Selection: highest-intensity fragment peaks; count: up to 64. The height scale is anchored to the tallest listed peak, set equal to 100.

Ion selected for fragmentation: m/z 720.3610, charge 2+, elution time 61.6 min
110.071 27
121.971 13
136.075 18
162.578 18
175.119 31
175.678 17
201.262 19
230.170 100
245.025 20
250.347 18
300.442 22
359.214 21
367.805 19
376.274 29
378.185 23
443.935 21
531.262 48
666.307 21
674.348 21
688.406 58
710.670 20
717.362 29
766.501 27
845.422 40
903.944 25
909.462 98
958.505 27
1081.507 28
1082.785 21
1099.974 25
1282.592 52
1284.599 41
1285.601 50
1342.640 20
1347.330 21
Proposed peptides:
#1 [TMT6plex]-EGDSVQLFC[Carbamidomethyl]R, near certain
Mods: a TMT 6/10/11-plex tag on the N-terminus and carbamidomethylation on C9 | Chemical formula: C58[13C]4H99N16[15N]O20S | Theoretical neutral mass: 1438.7078 Da | Mass error: -0.2 ppm | Matched intensity: 39% | Bond coverage: 6 of 9 | Protein: Ig-like domain-containing protein (BCAM, A0ABI7Y6U1) | Position in protein: 276-285 | Protein's organism: Felis catus | Measured neutral mass: 1438.707 Da | Residues the ladder does not order: G2-D3, S4-V5, F8-C9
Assignments: 175.119 [y1], 230.170 [whole tag], 359.214 [b1], 531.262 [b3], 717.362 [b5], 845.422 [b6], 909.462 [y7], 958.505 [b7], 1081.507 [y9]

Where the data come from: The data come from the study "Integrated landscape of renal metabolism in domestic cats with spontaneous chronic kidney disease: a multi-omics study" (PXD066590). Source species: Felis catus. Sample details: material: kidney medulla. Digestion enzyme: trypsin. What were the spectra measured on? Orbitrap Fusion Lumos.